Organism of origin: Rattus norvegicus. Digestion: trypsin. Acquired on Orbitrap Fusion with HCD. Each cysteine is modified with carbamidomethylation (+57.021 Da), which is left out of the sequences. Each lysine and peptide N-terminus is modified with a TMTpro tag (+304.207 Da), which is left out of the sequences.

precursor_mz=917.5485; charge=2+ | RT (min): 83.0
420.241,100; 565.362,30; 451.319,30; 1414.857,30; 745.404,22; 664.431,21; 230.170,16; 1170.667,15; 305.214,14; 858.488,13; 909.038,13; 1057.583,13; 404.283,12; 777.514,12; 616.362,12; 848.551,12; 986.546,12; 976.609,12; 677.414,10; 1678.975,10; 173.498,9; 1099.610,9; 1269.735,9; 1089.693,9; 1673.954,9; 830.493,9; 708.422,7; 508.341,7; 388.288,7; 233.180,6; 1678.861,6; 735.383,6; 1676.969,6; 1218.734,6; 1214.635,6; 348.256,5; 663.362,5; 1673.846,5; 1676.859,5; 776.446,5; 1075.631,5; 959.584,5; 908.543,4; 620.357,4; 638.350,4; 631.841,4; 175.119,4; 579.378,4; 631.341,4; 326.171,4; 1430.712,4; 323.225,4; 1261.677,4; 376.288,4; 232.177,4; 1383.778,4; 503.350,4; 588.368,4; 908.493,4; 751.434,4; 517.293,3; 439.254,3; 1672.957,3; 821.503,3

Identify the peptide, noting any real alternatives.
DPVEIQALVNK
Confidence in the match: confident
Other candidates: none in contention

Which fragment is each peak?
m/z 305.214: whole tag
m/z 326.171: int. PVE
m/z 420.241: b1
m/z 439.254: int. PVEI
m/z 451.319: y1
m/z 517.293: b2
m/z 565.362: y2
m/z 588.368: a3
m/z 616.362: b3
m/z 638.350: int. PVEIQA
m/z 664.431: y3
m/z 745.404: b4
m/z 777.514: y4
m/z 830.493: a5
m/z 848.551: y5
m/z 858.488: b5
m/z 908.543: precursor-H2O^2+
m/z 909.038: precursor-NH3^2+
m/z 959.584: y6-NH3
m/z 976.609: y6
m/z 986.546: b6
m/z 1057.583: b7
m/z 1089.693: y7
m/z 1170.667: b8
m/z 1218.734: y8
m/z 1269.735: b9
m/z 1383.778: b10
m/z 1414.857: y10
Probably co-isolated: VTDDGVELVAENLR, 2+, precursor 917.50. Ions: y1 175.119, b3 620.357, b4 735.383, y10 1099.610, y11 1214.635, y13 1430.712